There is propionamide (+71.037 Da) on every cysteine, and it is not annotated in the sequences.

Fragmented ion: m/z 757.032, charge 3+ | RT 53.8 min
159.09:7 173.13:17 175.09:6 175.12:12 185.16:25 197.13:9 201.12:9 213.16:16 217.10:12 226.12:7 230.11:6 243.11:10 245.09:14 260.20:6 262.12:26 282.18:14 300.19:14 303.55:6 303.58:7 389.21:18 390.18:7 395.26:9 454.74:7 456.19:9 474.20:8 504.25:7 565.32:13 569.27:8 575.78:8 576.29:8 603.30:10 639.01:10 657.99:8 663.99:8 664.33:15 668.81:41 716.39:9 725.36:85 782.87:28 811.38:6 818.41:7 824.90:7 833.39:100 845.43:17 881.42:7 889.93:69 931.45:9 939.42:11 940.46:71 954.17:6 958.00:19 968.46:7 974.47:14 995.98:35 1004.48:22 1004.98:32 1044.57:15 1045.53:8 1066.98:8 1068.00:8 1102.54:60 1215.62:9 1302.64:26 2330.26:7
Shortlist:
  FNQTLTDIGENEGGIDRFSR	99%
Elemental formula: C96H149N29O35
Explained intensity: 55%
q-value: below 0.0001
Assigned peaks: 175.12 y1, 230.11 internal QT, 243.11 internal NQ, 245.09 b2-NH3, 262.12 b2, 390.18 b3, 474.20 b4-NH3, 565.32 y4, 575.78 y10++, 576.29 y10++ M+1, 668.81 y12++, 725.36 y13++, 782.87 y14++, 824.90 y15-NH3++, 833.39 y15++, 881.42 y16-NH3++, 889.93 y16++, 931.45 y17-H2O++, 940.46 y17++, 995.98 y18-NH3++, 1004.48 b18++, 1004.98 b18++ M+1
Likely also present: LVSIGAEEIVDGNAK, 2+, precursor 757.90. Ions: 213.16 b2, 300.19 b3, 389.21 y4, 716.39 y7, 845.43 y8, 974.47 y9, 1102.54 y11, 1215.62 y12

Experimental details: The sample analysed here came from Bos taurus. Conditions of this sample: strain: German Holstein; material: kidney cortex and medulla; medium: total mixed ration, 15% crude protein. For digestion, trypsin was used. The data come from Q Exactive HF.